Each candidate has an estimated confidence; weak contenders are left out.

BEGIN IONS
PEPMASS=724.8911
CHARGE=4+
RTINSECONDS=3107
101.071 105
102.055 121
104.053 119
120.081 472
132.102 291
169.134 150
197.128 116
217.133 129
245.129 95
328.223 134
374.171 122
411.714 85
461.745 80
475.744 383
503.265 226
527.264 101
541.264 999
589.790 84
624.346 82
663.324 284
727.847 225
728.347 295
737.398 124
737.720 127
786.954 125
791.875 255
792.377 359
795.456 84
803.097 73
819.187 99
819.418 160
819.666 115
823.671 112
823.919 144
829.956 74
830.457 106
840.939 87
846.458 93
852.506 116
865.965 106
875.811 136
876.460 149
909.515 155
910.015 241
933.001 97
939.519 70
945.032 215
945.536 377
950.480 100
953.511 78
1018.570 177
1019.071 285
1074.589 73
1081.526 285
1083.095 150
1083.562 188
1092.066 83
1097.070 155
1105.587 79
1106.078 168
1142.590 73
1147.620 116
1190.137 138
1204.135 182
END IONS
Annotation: 840.94 y16++, 876.46 y17++, 933.00 y18++, 1092.07 y21++, 1142.59 y22++, 1083.56 y21-NH3++, 1190.14 y23-H2O++, 197.13 b2-H2O, 102.06 immonium E, 104.05 immonium M, 120.08 immonium F
Best match: ITDAVITNGFLAMVDAAIKTGKCSETVK
Conf.: tentative
Runners-up: nothing close
Precursor neutral mass: 2895.535 Da

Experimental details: Sampled organism(s): Akkermansia muciniphila ATCC BAA-835. Sample details: strain: MucT (ATCC BAA-835); material: cells; medium: basal medium; treatment: vehicle control; time: 21 h. Protease used: trypsin. Acquisition: HCD on Orbitrap Exploris 480.